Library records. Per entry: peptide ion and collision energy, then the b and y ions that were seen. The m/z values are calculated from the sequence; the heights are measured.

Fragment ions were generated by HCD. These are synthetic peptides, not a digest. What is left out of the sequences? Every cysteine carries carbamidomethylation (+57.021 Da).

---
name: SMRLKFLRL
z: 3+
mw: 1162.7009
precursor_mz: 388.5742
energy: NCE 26
mzs: [132.102,274.681,288.203,308.684,375.181,382.218,401.287,473.321,488.265,538.842,548.355,616.360,676.450]
intensities: [0.264,0.172,0.178,0.128,0.303,0.235,0.541,0.325,0.137,0.475,1.000,0.268,0.067]
ion: ["y1","y4++","y2","b5++","b3","b6++","y3","y7++","b4","y8++","y4","b5","y5"]

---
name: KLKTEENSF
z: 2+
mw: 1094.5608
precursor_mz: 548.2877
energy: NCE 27
mzs: [166.086,242.186,253.118,367.161,370.281,422.232,465.748,471.329,496.204,600.372,726.294,729.414,843.457,854.389,930.489,967.473]
intensities: [0.716,0.179,1.000,0.091,0.169,0.111,0.465,0.056,0.091,0.125,0.102,0.270,0.585,0.375,0.335,0.376]
ion: ["y1","b2","y2","y3","b3","b7++","b8++","b4","y4","b5","y6","b6","b7","y7","b8","y8"]

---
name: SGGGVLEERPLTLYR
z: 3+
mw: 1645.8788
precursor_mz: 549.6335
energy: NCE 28
mzs: [145.061,175.119,202.082,259.104,338.182,358.172,381.729,451.266,459.780,471.256,524.301,552.314,588.822,645.364,665.398,694.898,723.409,751.920,762.451,780.431,885.442]
intensities: [0.128,0.022,0.047,0.107,0.003,0.079,0.004,0.008,0.045,0.008,0.160,0.011,0.284,1.000,0.004,0.157,0.202,0.590,0.043,0.270,0.004]
ion: ["b2","y1","b3","b4","y2","b5","y6++","y3","y7++","b6","y8++","y4","y9++","y10++","y5","y11++","y12++","y13++","y6","y14++","b9"]

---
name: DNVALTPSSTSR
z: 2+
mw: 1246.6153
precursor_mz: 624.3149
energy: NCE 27
mzs: [175.119,230.077,262.151,317.661,329.146,363.199,368.185,400.183,450.231,509.780,513.267,537.263,614.314,634.315,735.363,848.447,919.484,1018.553]
intensities: [0.010,0.814,0.008,0.025,0.565,0.010,0.015,0.409,0.016,0.013,0.138,0.019,0.119,1.000,0.902,0.642,0.806,0.065]
ion: ["y1","b2","y2","y6++","b3","y3","y7++","b4","y4","y10++","b5","y5","b6","y6","y7","y8","y9","y10"]